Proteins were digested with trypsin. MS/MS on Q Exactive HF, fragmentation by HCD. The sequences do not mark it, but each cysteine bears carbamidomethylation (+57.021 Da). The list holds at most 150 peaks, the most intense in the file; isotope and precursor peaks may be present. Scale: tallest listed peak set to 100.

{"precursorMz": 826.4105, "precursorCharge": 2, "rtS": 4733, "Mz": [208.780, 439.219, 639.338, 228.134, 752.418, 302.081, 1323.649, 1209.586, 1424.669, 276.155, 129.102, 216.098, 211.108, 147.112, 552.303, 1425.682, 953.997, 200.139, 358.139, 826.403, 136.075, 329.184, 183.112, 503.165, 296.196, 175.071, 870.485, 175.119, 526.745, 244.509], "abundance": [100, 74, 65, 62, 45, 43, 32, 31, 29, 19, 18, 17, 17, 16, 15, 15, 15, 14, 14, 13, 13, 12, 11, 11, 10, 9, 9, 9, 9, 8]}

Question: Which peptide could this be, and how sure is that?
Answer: INTNDDNIISIYEK (near certain, 99%)

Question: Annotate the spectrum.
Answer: 129.10 = y1-H2O, 136.08 = imm. Y, 147.11 = y1, 200.14 = a2, 211.11 = b2-NH3, 216.10 = int NT, 228.13 = b2, 276.16 = y2, 329.18 = b3, 439.22 = y3, 552.30 = y4, 639.34 = y5, 752.42 = y6, 1209.59 = y10, 1323.65 = y11

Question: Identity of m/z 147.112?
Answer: m/z 147.112: y1, the last residue (K), charge 1+.

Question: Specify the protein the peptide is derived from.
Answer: XRE family transcriptional regulator (BSQ49_04910, A0A3Q8CXE8, Liquorilactobacillus hordei), residues 69 to 82.

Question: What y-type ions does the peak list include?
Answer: y1, y2, y3, y4, y5, y6, y10 and y11.

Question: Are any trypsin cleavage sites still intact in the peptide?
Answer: Count: 0.